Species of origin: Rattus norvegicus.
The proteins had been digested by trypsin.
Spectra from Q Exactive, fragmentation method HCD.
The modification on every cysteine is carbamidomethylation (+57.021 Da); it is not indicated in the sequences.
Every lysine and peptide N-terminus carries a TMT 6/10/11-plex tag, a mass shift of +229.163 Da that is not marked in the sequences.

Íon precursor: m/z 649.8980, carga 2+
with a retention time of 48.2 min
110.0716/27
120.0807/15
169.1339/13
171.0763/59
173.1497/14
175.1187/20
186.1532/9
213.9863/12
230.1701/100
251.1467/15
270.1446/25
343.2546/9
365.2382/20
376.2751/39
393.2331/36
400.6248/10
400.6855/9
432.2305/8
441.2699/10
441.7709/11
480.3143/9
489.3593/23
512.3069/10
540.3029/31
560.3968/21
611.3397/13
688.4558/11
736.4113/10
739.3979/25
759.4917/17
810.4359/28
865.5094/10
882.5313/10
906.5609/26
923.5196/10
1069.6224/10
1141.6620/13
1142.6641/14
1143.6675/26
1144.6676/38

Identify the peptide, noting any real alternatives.
YFAQALK
P(correct): 99%

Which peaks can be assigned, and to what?
120.0807 [imm. F] | 230.1701 [tag ion] | 365.2382 [a1] | 376.2751 [y1] | 393.2331 [b1] | 489.3593 [y2] | 512.3069 [a2] | 540.3029 [b2] | 560.3968 [y3] | 611.3397 [b3] | 688.4558 [y4] | 739.3979 [b4] | 759.4917 [y5] | 810.4359 [b5] | 906.5609 [y6] | 923.5196 [b6]

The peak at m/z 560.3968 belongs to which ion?
m/z 560.3968: y3, the last 3 residues (ALK), charge 1+.